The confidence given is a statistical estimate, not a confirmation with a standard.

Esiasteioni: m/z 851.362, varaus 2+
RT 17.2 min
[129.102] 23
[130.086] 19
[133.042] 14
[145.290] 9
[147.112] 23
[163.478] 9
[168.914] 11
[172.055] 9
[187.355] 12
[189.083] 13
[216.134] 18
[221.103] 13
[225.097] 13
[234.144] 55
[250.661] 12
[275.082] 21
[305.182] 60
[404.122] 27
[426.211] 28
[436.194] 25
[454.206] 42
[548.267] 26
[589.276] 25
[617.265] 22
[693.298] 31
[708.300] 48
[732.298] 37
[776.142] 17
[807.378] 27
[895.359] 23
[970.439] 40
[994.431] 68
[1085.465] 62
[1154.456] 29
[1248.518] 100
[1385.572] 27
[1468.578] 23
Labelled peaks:
  147.112 y1 +K
  234.144 y2 +S
  305.182 y3 +A
  548.267 y5 +NE
  708.300 y6 +C[Carbamidomethyl]
  807.378 y7 +V
  970.439 y8 +Y
  1085.465 y9 +D
  1248.518 y10 +Y
  1385.572 y11 +H
  693.298 y11++
  454.206 b5
  617.265 b6 +Y
  732.298 b7 +D
  895.359 b8 +Y
  994.431 b9 +V
  1154.456 b10 +C[Carbamidomethyl]
  1468.578 b13 +NEA
  129.102 y1-H2O
  130.086 y1-NH3
  216.134 y2-H2O
  436.194 b5-H2O
  426.211 a5
  589.276 a6
  225.097 int(SH)
  275.082 int(C[Carbamidomethyl]N)
  404.122 int(C[Carbamidomethyl]NE)
  133.042 imm(C(cam))
Candidates:
1) GATSHYDYVC[Carbamidomethyl]NEASK, 0.99
Calculated mass: 1700.7100 Da
Share of listed intensity explained: 90%
Cleavages seen: 10 of 14
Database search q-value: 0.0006
From protein: 6,7-dimethyl-8-ribityllumazine synthase (ribH, E6MEE5)
Location: 84-98
Protein's organism: Pseudoramibacter alactolyticus
Measured neutral mass: 1700.709 Da

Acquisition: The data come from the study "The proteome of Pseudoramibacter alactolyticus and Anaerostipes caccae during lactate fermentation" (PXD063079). The study's record names Anaerostipes caccae and Pseudoramibacter alactolyticus. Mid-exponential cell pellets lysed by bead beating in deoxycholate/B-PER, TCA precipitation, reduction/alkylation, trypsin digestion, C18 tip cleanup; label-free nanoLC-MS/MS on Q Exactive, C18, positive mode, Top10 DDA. The sample: material: cells; time: mid-exponential phase. The digestion used trypsin. Peptides were fragmented with HCD and the spectra were recorded on Q Exactive.